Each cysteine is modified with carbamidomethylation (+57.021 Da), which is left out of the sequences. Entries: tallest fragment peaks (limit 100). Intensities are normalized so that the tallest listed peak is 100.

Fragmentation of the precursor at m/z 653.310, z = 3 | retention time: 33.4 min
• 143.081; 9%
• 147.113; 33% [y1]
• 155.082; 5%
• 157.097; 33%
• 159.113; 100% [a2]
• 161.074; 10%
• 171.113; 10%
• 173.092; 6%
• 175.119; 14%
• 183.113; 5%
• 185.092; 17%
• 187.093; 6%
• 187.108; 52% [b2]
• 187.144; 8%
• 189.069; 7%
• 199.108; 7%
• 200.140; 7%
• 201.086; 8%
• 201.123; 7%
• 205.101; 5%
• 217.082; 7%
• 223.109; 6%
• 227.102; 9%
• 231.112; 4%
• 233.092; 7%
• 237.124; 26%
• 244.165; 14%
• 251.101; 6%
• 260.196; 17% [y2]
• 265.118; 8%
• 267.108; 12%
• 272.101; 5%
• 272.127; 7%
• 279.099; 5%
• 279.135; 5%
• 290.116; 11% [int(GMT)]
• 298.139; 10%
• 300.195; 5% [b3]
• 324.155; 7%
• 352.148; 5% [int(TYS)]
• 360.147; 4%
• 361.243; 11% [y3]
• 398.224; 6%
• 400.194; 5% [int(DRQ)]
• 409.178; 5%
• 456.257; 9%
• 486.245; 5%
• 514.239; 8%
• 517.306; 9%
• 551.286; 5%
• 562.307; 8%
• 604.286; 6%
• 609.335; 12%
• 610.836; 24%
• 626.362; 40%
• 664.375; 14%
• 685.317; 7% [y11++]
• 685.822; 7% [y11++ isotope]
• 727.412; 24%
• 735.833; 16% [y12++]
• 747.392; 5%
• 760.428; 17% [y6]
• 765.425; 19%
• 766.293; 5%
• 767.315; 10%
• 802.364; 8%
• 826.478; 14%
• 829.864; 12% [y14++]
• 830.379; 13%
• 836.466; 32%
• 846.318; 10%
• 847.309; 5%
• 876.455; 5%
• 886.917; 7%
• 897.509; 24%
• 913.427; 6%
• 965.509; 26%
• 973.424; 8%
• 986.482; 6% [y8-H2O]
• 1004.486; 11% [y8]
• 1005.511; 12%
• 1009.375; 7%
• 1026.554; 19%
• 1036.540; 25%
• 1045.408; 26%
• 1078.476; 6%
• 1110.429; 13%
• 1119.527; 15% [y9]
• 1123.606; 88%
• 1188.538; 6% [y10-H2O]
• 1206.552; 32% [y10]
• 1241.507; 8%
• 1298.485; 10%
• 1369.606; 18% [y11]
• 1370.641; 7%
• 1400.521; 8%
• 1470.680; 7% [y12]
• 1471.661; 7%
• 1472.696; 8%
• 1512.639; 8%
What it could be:
1) SVIGMTYSDEDRQDTLK [99%]
Bonds covered: 11 of 16 | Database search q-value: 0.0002 | From protein: 26S proteasome regulatory subunit RPN1 (MMYC01_205928, A0A175W377) | Precursor neutral mass: 1956.908 Da | Peptide ends: one end was not made by the enzyme

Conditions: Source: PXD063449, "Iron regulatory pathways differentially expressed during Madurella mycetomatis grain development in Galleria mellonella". The sample was prepared from Madurella mycetomatis. Experimental condition: strain: MM55; material: mycelia; treatment: iron limitation; time: 7 days; medium: iron-deplete yeast nitrogen base with glucose and glutamine, pH 6.5; extract: SDS lysate, FASP tryptic digest. The proteins had been digested by trypsin. The fragmentation method was HCD, and the measurements were made on Q Exactive.